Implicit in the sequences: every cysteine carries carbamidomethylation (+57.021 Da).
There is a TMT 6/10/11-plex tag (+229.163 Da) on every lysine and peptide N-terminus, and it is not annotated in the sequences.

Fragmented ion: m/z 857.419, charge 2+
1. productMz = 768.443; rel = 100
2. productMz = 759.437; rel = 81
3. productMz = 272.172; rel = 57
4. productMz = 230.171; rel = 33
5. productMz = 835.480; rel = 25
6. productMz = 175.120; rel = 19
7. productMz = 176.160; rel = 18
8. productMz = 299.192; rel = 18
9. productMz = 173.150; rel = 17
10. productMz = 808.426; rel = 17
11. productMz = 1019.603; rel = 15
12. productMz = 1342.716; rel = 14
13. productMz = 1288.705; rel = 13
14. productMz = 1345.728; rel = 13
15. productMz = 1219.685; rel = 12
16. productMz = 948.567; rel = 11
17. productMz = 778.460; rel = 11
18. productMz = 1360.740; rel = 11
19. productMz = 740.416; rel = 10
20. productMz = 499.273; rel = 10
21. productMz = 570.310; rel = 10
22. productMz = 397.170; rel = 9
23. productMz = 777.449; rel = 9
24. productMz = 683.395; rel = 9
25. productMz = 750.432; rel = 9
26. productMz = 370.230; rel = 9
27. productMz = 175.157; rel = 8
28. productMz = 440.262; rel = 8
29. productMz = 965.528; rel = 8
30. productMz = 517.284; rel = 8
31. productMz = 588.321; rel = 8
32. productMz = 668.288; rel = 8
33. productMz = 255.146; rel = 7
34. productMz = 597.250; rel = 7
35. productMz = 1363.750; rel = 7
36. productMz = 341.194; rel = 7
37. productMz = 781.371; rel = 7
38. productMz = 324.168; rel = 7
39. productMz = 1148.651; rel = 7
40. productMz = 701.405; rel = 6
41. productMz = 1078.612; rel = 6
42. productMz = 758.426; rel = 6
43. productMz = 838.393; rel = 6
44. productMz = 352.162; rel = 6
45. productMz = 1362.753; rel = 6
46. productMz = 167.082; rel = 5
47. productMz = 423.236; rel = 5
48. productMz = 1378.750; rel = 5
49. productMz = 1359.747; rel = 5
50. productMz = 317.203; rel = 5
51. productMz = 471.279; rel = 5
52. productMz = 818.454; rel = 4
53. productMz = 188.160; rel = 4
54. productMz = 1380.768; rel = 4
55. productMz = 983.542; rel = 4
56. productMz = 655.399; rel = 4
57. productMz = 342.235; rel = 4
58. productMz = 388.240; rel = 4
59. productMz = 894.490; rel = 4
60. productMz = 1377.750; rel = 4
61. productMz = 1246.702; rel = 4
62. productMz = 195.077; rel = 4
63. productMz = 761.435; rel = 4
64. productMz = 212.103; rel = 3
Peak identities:
- y1, 175.120
- y2, 272.172
- b1, 397.170
- b3, 597.250
- b4, 668.288
- b5, 781.371
- b6, 838.393
- y2-NH3, 255.146
- y3-H3PO4, 341.194
- y4-H3PO4, 440.262
- y8-H3PO4, 778.460
- y9-H3PO4, 835.480
- y10-H3PO4, 948.567
- y11-H3PO4, 1019.603
- y12-H3PO4, 1148.651
- y13-H3PO4, 1219.685
- b2-H3PO4, 370.230
- b3-H3PO4, 499.273
- b4-H3PO4, 570.310
- b5-H3PO4, 683.395
- b6-H3PO4, 740.416
- b8-H3PO4, 894.490
- b9-H3PO4, 965.528
- b10-H3PO4, 1078.612
- prec-H3PO4++, 808.426
- GPG internal, 212.103
- tag ion, 230.171
Best hit: S[+79.9663]AEALGPGALVS[+79.9663]PR - almost certain, 99%
Modifications: phosphorylation on S1 and phosphorylation on S12; Matched intensity: 43%; From protein: Rho GTPase-activating protein 23 (Arhgap23, Q69ZH9); Residues: 361-374; Measured neutral mass: 1712.823 Da; Order taken from the database: A2-E3, P7-S12

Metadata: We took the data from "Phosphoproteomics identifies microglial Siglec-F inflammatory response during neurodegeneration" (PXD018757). Biological source: Mus musculus. The sample: method: TMT labelled, phosphopeptide enrichment, LC-MS/MS. Enzyme: trypsin. The method of fragmentation was HCD.